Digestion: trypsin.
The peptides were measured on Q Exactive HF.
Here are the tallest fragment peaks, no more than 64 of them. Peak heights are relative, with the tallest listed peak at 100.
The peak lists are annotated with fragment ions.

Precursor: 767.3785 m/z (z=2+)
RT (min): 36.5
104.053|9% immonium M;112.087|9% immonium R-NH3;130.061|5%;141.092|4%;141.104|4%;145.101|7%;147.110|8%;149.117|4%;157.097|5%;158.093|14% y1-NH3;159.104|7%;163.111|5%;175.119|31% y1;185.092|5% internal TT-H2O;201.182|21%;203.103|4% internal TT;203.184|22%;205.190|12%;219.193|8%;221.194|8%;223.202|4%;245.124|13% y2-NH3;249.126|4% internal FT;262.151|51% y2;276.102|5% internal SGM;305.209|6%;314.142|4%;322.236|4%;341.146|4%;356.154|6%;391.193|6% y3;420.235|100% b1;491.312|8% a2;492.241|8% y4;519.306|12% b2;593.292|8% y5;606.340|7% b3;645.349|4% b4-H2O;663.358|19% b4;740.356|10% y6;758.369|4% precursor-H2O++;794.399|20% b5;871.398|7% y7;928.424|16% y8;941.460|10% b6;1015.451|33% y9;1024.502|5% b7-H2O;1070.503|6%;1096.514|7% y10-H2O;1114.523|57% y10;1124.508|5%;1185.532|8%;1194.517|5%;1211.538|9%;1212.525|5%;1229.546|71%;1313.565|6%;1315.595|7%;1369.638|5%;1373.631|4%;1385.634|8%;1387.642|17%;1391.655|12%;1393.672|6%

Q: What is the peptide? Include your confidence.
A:
  [iTRAQ8plex]-DVSGMFTTESR (0.99)

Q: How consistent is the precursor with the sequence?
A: Computed m/z 767.3797, giving -1.5 ppm error.

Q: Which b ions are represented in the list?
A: b1, b2, b3, b4, b5 and b6.